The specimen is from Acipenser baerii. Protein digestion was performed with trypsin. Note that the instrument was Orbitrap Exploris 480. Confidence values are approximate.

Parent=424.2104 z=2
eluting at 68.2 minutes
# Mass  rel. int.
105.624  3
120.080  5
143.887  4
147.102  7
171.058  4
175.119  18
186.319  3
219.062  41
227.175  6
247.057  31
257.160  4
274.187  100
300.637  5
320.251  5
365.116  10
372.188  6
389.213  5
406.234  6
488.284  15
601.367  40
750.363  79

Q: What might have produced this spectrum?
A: PC[Methylthio]IVDVR (confidence 0.99)

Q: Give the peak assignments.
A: 274.187 -> y2 | 750.363 -> y6 | 219.062 -> a2 | 601.367 -> y5 | 247.057 -> b2 | 175.119 -> y1 | 488.284 -> y4 | 372.188 -> y3-NH3 | 389.213 -> y3 | 257.160 -> y2-NH3

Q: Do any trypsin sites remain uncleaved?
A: Zero missed sites.